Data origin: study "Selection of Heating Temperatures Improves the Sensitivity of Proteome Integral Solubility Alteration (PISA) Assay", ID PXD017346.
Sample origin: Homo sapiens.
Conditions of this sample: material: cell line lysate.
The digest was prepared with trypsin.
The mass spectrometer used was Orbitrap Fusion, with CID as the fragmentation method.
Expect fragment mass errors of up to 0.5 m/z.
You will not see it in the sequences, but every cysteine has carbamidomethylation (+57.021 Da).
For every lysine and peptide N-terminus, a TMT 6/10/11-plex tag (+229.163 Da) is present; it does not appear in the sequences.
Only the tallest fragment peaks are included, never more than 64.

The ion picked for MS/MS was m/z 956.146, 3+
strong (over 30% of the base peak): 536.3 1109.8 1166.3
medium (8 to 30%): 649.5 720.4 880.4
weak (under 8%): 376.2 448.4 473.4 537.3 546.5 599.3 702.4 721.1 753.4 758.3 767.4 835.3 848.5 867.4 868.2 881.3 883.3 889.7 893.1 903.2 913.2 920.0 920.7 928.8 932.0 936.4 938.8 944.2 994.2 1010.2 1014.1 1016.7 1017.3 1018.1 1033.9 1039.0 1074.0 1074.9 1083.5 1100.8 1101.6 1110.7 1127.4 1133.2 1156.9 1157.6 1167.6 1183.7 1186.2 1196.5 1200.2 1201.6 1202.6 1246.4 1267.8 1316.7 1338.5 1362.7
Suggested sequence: YGGFLLASYDEDSEELQAICK (99%)
Elemental formula: C122[13C]8H198N26[15N]2O42S | Calculated monoisotopic mass: 2865.4148 Da | Protein: DNA ligase 1 (LIG1, P18858) | Residues: 775-795 | Protein's organism: Homo sapiens | Precursor neutral mass: 2865.416 Da | Order taken from the database: Y1-L5, A7-D10, E11-L16
Annotation:
b18++	1109.8
b19++	1166.3
y2	536.3
y3	649.5
y4	720.4
b6	880.4
y1	376.2
y2 isotope	537.3
b6 isotope	881.3
y5	848.5
y8-NH3	1202.6
b5	767.4
b10	1316.7